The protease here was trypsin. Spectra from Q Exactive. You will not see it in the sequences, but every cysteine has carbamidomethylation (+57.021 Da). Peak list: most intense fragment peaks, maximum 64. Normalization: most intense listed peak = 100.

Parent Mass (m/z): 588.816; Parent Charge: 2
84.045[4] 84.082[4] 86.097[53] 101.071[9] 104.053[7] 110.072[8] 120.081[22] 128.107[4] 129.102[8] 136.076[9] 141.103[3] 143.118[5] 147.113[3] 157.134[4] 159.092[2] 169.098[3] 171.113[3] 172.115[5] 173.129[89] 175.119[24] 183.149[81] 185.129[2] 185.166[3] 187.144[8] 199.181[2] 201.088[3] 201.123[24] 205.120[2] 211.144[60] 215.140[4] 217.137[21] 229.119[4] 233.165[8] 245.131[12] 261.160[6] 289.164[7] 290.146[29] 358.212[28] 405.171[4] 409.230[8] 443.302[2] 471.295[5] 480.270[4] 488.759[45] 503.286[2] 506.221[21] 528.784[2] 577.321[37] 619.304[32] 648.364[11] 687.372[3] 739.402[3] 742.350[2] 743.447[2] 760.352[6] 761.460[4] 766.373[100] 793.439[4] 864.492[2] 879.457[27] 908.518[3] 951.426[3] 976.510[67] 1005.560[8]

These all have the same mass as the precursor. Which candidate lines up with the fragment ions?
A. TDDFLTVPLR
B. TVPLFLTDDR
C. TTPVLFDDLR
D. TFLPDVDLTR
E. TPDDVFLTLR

B - TVPLFLTDDR. Count of matched b and y ions: 1 for A, 10 for B, 1 for C, 1 for D and 1 for E.

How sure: firm, 99%
Interpreted peaks:
- 86.097: imm(L/I)
- 120.081: imm(F)
- 173.129: a2
- 175.119: y1
- 183.149: internal PL-28
- 187.144: internal LT-28
- 201.123: b2
- 211.144: internal PL
- 215.140: internal LT
- 233.165: internal LF-28
- 261.160: internal LF
- 290.146: y2
- 358.212: internal PLF
- 405.171: y3
- 471.295: internal PLFL
- 488.759: y8^2+
- 506.221: y4
- 619.304: y5
- 687.372: internal PLFLTD
- 766.373: y6
- 879.457: y7
- 976.510: y8